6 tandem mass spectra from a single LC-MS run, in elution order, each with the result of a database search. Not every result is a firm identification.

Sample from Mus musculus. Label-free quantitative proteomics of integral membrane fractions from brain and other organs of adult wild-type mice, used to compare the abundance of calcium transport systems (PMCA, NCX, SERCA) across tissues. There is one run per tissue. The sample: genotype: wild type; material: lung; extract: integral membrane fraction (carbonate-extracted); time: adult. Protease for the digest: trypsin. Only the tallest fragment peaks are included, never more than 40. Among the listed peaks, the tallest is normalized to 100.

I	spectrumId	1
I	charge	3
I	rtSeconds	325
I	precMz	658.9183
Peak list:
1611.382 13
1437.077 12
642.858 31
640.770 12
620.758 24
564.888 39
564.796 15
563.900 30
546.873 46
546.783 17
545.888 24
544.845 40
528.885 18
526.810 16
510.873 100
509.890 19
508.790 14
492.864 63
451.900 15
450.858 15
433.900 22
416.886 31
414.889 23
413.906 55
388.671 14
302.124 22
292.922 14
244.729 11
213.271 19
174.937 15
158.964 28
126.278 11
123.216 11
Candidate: unknown
Observed mass: 1973.733 Da

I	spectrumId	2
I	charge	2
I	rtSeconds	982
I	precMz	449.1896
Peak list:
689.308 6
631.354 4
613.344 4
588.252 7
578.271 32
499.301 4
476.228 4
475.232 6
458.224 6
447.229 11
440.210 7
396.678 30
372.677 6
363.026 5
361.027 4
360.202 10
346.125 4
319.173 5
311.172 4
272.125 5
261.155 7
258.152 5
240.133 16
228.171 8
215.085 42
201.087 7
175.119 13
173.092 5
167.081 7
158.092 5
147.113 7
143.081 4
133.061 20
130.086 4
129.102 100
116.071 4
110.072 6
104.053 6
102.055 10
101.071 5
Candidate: no confident match
Observed mass: 896.365 Da

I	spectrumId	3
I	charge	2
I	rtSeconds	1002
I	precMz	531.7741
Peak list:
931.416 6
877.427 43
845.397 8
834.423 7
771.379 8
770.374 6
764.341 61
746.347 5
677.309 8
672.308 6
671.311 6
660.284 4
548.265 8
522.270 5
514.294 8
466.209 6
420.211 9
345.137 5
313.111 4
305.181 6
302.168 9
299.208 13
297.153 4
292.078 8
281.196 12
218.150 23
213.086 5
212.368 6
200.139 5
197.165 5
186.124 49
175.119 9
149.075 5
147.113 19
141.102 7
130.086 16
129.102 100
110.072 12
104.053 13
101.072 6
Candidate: unassigned
Observed mass: 1061.534 Da

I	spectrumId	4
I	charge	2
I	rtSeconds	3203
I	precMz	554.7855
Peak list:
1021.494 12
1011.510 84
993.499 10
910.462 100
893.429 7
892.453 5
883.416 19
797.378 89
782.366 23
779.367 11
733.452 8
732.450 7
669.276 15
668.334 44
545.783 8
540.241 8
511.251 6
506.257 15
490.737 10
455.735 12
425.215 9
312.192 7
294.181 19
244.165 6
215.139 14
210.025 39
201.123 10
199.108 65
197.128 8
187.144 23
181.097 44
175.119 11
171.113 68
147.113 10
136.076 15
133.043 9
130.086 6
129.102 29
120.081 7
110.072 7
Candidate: no reliable match
Observed mass: 1107.556 Da

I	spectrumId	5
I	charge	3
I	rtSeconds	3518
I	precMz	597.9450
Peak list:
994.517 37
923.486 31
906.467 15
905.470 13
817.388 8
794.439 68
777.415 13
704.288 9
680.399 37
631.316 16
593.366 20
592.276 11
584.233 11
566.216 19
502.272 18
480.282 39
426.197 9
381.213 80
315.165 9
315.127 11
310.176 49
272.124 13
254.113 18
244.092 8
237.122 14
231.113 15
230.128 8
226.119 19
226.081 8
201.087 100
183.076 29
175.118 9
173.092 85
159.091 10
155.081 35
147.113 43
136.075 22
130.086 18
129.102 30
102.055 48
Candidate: unknown
Observed mass: 1790.813 Da

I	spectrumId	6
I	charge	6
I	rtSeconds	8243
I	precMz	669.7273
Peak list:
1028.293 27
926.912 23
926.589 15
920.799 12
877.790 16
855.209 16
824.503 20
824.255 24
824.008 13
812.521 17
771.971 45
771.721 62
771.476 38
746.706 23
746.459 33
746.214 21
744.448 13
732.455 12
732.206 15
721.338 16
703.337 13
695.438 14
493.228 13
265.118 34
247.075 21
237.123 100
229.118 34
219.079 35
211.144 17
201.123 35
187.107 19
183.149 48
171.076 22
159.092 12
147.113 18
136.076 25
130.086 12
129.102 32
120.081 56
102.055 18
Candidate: no confident match
Observed mass: 4012.320 Da